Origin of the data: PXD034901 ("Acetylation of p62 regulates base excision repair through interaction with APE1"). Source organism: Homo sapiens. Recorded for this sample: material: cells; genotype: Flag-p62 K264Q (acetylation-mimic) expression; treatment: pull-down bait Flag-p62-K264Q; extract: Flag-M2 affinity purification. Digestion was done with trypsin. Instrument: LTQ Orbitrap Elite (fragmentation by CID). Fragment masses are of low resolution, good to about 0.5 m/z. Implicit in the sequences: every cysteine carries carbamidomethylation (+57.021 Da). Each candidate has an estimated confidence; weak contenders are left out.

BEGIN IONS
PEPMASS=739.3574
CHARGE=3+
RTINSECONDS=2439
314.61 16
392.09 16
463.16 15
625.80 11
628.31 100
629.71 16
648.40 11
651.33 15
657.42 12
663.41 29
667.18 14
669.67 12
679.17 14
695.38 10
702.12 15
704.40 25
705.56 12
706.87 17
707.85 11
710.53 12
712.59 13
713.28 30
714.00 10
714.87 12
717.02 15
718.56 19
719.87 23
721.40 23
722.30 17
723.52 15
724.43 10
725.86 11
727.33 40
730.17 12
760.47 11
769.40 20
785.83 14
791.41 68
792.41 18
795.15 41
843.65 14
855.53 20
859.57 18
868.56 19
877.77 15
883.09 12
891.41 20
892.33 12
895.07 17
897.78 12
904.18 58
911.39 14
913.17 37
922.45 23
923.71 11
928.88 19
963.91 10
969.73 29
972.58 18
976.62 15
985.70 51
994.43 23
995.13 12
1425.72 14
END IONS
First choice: YVMSWIKPGMTMIEICEK
Conf.: tentative, 60%
Competing matches: DLYANTVLSGGTTMYPGIADR isolated at M+1 (speculative, 20%)
Neutral mass: 2215.050 Da
Fragment matches for the first candidate: {"791.41": "y6", "922.45": "y7", "868.56": "y14²⁺", "667.18": "b5", "1425.72": "b12", "713.28": "b12²⁺", "463.16": "b4-H2O", "704.40": "b12-H2O²⁺", "891.41": "b7-NH3 or b15²⁺", "792.41": "y6+i"}